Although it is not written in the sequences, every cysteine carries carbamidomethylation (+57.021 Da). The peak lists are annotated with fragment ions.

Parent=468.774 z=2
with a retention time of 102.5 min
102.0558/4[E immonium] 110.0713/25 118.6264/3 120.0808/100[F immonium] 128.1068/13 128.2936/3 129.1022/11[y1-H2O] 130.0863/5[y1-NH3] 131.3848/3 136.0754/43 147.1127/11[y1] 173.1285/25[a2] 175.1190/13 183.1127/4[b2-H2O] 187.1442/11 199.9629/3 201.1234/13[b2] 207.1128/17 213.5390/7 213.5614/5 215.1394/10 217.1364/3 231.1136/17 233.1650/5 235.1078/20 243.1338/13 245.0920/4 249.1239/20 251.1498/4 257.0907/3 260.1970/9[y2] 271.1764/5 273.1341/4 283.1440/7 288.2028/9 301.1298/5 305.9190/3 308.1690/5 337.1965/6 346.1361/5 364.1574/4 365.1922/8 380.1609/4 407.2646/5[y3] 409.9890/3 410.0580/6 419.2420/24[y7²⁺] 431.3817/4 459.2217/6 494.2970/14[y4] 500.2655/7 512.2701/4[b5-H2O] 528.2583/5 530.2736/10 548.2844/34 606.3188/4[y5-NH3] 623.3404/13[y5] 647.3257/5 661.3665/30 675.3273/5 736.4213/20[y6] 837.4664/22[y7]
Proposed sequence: VTLESFLK
Match confidence: 99%
Lower-ranked matches: none
Elemental formula: C44H73N9O13; Monoisotopic mass: 935.5328 Da; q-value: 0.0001; Protein match: C3H1-type domain-containing protein (DPMN_186541, A0A9D4DMD8); Residues: 243-250; Measured neutral mass: 935.533 Da; Order taken from the database: none

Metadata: Organism(s): Dreissena rostriformis bugensis. Conditions of this sample: material: digestive gland. enzyme=trypsin. Data were collected on Q Exactive HF-X.